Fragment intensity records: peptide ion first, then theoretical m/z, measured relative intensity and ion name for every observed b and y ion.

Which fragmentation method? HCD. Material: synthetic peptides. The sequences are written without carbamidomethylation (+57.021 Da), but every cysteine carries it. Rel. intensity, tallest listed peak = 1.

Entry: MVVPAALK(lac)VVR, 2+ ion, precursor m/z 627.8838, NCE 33
175.119;0.065 <y1>
231.116;0.458 <b2>
274.187;0.016 <y2>
330.185;0.036 <b3>
343.732;0.005 <y5(2+)>
373.256;0.027 <y3>
379.250;0.006 <y6(2+)>
463.295;0.393 <y8(2+)>
512.829;0.028 <y9(2+)>
573.372;0.068 <y4>
686.456;0.073 <y5>
757.493;0.165 <y6>
828.530;0.181 <y7>
925.583;1.000 <y8>
1024.651;0.129 <y9>
1123.720;0.017 <y10>

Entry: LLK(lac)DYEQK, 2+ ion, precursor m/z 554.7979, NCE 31
147.113;0.463 <y1>
227.175;0.223 <b2>
275.171;0.214 <y2>
353.195;0.037 <b5(2+)>
404.214;0.091 <y3>
427.292;0.133 <b3>
441.714;0.128 <y6(2+)>
498.256;0.141 <y7(2+)>
542.318;0.027 <b4>
567.277;0.328 <y4>
682.304;0.551 <y5>
705.382;0.014 <b5>
834.424;0.011 <b6>
882.420;1.000 <y6>
962.483;0.019 <b7>
995.504;0.229 <y7>

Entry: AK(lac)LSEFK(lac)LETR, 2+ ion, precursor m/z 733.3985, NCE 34
175.119;0.172 <y1>
272.160;0.668 <b2>
276.167;0.152 <y2>
385.245;0.140 <b3>
405.209;0.091 <y3>
472.277;0.020 <b4>
518.293;0.108 <y4>
718.409;0.113 <y5>
865.478;0.293 <y6>
994.520;0.204 <y7>
1081.552;0.990 <y8>
1194.636;1.000 <y9>